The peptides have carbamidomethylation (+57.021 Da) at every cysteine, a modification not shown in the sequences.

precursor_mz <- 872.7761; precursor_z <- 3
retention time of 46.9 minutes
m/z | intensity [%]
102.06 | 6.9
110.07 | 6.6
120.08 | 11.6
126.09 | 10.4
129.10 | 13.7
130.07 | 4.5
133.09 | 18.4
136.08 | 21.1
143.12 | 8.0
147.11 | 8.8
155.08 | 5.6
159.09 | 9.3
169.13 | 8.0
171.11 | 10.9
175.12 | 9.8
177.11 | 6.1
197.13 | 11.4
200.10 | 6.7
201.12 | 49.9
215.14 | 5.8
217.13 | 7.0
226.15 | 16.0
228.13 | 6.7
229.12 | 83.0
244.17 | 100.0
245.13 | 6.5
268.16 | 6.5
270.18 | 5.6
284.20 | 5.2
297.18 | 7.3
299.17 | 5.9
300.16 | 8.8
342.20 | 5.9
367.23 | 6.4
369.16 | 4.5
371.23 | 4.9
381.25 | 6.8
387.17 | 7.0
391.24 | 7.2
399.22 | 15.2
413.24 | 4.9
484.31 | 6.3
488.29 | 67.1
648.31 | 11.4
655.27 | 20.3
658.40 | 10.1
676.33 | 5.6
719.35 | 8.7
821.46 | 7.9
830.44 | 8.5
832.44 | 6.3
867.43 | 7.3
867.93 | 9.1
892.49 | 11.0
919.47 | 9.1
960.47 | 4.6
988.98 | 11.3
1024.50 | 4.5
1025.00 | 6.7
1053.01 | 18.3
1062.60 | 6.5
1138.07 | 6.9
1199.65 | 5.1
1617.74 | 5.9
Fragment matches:
  147.11 y1 +K
  244.17 y2 +P
  391.24 y3 +F
  488.29 y4 +P
  658.40 y6 +GI
  821.46 y7 +Y
  892.49 y8 +A
  1062.60 y9 +K[+42.0106]
  1199.65 y10 +H
  867.43 y14++
  960.47 y15++ +W
  988.98 y16++ +G
  1024.50 y17++ +A
  1053.01 y18++ +G
  1138.07 y20++ +GL
  229.12 b2 +VE
  342.20 b3 +L
  399.22 b4 +G
  129.10 y1-H2O
  226.15 y2-H2O
  201.12 a2
  371.23 a4
  171.11 int(LG)
  217.13 int(PF-CO)
  228.13 int(GLG)
  245.13 int(PF)
  268.16 int(GIP)
  284.20 int(LGL)
  299.17 int(GLGA)
  300.16 int(ELG)
  413.24 int(ELGL)
  102.06 E immonium
  110.07 H immonium
  120.08 F immonium
  126.09 K(ac)-NH3 immonium
  136.08 Y immonium
  143.12 K(ac) immonium
  159.09 W immonium
  867.93 y14++ isotope
  1025.00 y17++ isotope
Candidates:
  VELGLGAGWFEEEHK[+42.0106]AYGIPFPK	99%
PTMs: acetylation on K15 | Calculated mass: 2615.3060 Da | Residues whose order the peaks leave open: V1-E2, F10-E13, G18-I19

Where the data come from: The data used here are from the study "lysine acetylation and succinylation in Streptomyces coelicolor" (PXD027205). The sample under study is from Streptomyces coelicolor. Conditions of this sample: strain: M145; material: mycelium cells; medium: TSB with 50 mM glucose; time: log phase, 2 days. The digestion used trypsin. Note that the data were acquired on Q Exactive HF-X with HCD fragmentation.